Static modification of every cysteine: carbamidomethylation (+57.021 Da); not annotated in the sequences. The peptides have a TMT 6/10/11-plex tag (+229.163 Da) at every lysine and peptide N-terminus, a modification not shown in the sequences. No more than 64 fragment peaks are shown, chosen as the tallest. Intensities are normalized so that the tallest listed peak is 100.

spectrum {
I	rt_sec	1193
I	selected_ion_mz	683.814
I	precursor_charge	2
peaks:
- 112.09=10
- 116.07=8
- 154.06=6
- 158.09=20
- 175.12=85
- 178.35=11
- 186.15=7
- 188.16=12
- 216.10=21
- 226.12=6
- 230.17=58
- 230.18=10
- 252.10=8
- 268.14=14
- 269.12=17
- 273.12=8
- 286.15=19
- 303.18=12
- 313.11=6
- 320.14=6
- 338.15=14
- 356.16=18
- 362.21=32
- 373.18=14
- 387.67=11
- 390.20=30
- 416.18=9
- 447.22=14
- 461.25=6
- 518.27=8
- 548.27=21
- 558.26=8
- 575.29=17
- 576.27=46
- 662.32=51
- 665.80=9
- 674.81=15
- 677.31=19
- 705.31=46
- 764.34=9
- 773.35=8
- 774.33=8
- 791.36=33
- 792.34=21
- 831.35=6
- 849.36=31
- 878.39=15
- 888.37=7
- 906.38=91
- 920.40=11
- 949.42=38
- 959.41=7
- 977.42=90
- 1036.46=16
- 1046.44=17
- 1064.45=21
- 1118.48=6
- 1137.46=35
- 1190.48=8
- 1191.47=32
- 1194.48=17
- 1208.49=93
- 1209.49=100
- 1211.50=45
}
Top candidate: CGEESGGASQR - 99%
Theoretical neutral mass: 1365.6146 Da; Bond coverage: 10 of 10; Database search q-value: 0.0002; Order not shown by the fragments: none
Explained peaks:
R-NH3 immonium	112.09
y1-NH3	158.09
y1	175.12
int(SQ)	216.10
intact tag	230.17
int(SGGA)	273.12
y2-NH3	286.15
y2	303.18
a1	362.21
y3-NH3	373.18
y8-NH3++	387.67
b1	390.20
b2	447.22
y4	461.25
y5	518.27
a3	548.27
y6	575.29
b3	576.27
y7	662.32
p-H2O++	674.81
a4	677.31
b4	705.31
a5	764.34
y8-H2O	773.35
b5-H2O	774.33
y8	791.36
b5	792.34
b6-H2O	831.35
b6	849.36
a7	878.39
b7-H2O	888.37
b7	906.38
y9	920.40
a8	949.42
b8-H2O	959.41
b8	977.42
a9	1036.46
b9-H2O	1046.44
b9	1064.45

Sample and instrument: The study's record names Homo sapiens and Mus musculus. Sample details: material: patient-derived xenograft tumor; clinical group: ER-positive breast cancer; fraction: 04. Digestion protease: trypsin. Mass spectrometer: LTQ Orbitrap. Fragmentation method: HCD.